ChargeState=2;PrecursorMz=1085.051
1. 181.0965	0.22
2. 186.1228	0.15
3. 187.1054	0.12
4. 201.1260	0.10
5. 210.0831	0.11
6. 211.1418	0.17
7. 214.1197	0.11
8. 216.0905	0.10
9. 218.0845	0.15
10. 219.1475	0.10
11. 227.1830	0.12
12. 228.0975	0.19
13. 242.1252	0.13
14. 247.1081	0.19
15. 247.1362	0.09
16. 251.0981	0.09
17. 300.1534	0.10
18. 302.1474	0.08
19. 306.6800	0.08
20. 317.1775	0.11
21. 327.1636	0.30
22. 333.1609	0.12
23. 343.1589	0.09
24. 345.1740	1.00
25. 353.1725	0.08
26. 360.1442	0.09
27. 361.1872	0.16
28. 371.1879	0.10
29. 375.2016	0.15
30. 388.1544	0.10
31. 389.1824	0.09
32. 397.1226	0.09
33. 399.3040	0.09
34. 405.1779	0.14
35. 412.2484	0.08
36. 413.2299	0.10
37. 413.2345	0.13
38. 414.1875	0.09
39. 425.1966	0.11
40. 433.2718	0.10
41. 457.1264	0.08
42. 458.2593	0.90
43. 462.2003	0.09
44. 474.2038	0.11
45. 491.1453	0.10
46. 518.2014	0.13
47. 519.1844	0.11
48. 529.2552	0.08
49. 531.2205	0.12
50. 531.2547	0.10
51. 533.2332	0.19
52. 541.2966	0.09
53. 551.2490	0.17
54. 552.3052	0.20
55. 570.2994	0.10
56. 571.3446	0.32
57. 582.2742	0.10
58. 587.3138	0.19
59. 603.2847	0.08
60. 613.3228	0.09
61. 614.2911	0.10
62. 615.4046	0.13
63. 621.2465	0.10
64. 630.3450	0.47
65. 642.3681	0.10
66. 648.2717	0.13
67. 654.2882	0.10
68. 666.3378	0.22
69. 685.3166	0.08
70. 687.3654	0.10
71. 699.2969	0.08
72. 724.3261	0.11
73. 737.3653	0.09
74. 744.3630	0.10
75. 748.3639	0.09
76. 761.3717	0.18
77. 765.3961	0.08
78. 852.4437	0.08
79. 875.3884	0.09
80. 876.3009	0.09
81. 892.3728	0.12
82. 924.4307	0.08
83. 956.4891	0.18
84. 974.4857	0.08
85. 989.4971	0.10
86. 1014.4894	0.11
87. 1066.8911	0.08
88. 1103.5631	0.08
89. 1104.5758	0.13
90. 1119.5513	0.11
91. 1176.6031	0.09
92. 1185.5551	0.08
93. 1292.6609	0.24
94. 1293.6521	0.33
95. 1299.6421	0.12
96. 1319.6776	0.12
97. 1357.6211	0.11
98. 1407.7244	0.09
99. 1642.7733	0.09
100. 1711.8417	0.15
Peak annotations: 552.3052 y4+, 666.3378 y5+ +N, 765.3961 y6+ +V, 1185.5551 y10+, 1299.6421 y11+ +N, 1711.8417 y15+, 345.1740 b3+ +(+43.01)-TTV, 458.2593 b4+ +L, 571.3446 b5+ +L, 642.3681 b6+ +A, 228.0975 b2-H2O+, 327.1636 b3-H2O+, 317.1775 a3+, 300.1534 int(LAD), 343.1589 int(DIN), 413.2345 int(LLAD)
Possible peptides:
1. (+43.01)-TTVLLADINDFGTVNEIYK (prob. 40%)
Neutral mass: 2168.087 Da

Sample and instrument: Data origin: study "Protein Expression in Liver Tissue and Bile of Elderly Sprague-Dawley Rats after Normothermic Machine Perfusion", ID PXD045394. The specimen is from Rattus norvegicus. Sample details: strain: Sprague-Dawley; material: liver tissue. Proteins were subjected to digestion with trypsin. Note that the instrument was impact II.